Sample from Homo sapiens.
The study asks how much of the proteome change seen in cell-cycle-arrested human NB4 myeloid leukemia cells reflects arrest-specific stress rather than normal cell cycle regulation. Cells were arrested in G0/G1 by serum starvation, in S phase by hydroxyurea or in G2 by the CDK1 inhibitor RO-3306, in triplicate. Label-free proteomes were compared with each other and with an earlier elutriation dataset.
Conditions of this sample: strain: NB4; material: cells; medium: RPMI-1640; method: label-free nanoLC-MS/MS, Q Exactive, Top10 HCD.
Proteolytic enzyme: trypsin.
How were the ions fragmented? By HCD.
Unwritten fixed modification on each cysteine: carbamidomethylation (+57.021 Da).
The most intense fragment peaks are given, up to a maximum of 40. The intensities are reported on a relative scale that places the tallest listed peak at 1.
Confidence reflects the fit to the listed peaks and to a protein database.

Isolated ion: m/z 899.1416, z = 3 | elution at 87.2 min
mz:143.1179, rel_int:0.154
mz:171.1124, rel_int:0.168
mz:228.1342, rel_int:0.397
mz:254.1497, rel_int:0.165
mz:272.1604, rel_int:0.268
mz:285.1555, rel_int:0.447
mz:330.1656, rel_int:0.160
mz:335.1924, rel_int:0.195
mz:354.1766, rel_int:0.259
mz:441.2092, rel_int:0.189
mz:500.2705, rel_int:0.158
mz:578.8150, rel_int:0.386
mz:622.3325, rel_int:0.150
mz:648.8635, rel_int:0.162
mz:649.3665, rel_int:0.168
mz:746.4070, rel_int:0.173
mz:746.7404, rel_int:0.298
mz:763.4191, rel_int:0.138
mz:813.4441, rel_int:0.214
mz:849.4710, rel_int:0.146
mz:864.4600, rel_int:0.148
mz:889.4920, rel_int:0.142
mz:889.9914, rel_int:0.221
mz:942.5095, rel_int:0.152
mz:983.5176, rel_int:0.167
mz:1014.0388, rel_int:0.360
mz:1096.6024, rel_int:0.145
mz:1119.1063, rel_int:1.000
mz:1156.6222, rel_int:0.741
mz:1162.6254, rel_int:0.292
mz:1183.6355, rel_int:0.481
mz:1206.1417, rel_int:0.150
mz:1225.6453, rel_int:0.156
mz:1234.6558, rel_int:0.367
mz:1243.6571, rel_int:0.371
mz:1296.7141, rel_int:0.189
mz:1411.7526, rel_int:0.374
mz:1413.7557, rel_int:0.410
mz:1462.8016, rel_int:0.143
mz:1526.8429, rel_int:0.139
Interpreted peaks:
- 143.1179: IG-CO internal
- 171.1124: IG internal
- 228.1342: b2+
- 285.1555: b3+
- 354.1766: b4-H2O+
- 441.2092: b5-H2O+
- 578.8150: y11++
- 622.3325: y12++
- 1014.0388: y21++
- 1119.1063: y23++
- 1156.6222: y11+
- 1162.6254: y24++
- 1206.1417: y25++
- 1225.6453: y12-H2O+
- 1234.6558: y26++
- 1243.6571: y12+
- 1413.7557: y14+
- 1526.8429: y15+
Candidate peptides: {"[+43.0058]-AIGSSPLGSGEGLLGLSPGPNGHSHLLK": "90%"}
Modified residues: carbamylation on the N-terminus; Chemical formula: C117H191N35O38; Precursor mass error: -2.2 ppm; Matched intensity: 58%; Bonds covered: 9 of 27; Protein match: Ribonucleoprotein PTB-binding 1 (RAVER1, Q8IY67); Taxon: Homo sapiens; Residues whose order the peaks leave open: A1-I2, P6-L7, G8-L13, G15-L16, P18-K28